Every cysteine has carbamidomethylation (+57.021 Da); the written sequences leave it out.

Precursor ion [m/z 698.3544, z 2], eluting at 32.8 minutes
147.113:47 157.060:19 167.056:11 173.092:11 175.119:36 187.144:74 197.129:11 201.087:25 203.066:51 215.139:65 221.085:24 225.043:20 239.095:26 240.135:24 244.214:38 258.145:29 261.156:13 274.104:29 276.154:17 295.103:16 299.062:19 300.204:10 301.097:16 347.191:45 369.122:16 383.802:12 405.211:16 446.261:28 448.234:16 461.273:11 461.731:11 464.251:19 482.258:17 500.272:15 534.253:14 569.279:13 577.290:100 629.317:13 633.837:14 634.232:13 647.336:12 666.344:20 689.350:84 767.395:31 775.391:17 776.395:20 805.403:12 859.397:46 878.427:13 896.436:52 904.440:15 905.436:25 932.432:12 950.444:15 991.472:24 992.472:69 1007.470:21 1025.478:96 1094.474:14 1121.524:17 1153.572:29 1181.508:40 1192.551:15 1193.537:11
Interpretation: ELKEETGYVAEK (near certain)
Theoretical neutral mass: 1394.6929 Da; Share of listed intensity explained: 47%; Bonds covered: 10 of 11; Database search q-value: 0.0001; Protein match: MuT/nudix family protein (EHI_097930, C4M491); Protein's organism: Entamoeba histolytica; Precursor neutral mass: 1394.694 Da; Residues whose order the peaks leave open: G7-Y8
Peak assignments: 147.113 y1, 173.092 int. AE-CO, 201.087 int. AE, 215.139 a2, 258.145 y2-H2O, 276.154 y2, 347.191 y3, 446.261 y4, 482.258 b4-H2O, 500.272 b4, 577.290 y10^2, 629.317 b5, 633.837 y11^2, 666.344 y6, 689.350 prec-H2O^2, 767.395 y7, 878.427 y8-H2O, 896.436 y8, 932.432 b8-H2O, 950.444 b8, 1007.470 y9-H2O, 1025.478 y9, 1153.572 y10
Apparently also in the isolation window: SDAESEQLEETR (2+, m/z 697.31): 175.119 y1, 203.066 b2, 274.104 b3, 405.211 y3, 534.253 y4, 647.336 y5, 775.391 y6, 904.440 y7, 991.472 y8

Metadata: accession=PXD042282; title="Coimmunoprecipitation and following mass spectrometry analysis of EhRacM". Species sampled: Entamoeba histolytica HM-1:IMSS. Sample conditions: strain: HM-1:IMSS; material: trophozoites; genotype: HA-EhRacM overexpression; treatment: DSP crosslinking; medium: BIS medium; extract: anti-HA co-immunoprecipitation eluate. The proteins underwent trypsin digestion. Instrument of acquisition: Orbitrap Fusion Lumos.